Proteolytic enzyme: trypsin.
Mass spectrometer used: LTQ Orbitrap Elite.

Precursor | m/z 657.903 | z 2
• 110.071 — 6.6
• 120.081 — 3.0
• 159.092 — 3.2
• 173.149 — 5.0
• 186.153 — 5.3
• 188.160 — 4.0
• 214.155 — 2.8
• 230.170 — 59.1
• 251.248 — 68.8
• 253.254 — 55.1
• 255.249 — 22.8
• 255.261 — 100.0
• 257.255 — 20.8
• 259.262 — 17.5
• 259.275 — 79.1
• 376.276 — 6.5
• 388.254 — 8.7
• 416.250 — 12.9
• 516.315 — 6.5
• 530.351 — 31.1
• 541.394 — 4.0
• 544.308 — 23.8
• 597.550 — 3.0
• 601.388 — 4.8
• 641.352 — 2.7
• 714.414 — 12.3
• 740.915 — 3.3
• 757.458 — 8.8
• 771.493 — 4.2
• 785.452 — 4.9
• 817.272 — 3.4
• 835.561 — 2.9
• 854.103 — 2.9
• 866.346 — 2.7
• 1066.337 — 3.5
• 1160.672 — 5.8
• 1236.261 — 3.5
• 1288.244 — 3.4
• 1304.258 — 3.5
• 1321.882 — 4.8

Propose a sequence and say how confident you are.
* [+229.1629]-WQIGAPGK[+229.1629] [confident]

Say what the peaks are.
* 159.092 = Imm-W
* 230.170 = tag ion
* 376.276 = y1
* 388.254 = a1
* 416.250 = b1
* 516.315 = a2
* 530.351 = y3
* 544.308 = b2
* 601.388 = y4
* 714.414 = b4
* 757.458 = a5
* 771.493 = y6
* 785.452 = b5

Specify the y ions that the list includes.
y1, y3, y4 and y6.

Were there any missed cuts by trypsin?
No, none.

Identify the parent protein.
phosphoenolpyruvate carboxykinase (GTP) (MGAL_10B018446, A0A8B6CG53), residues 414 to 421.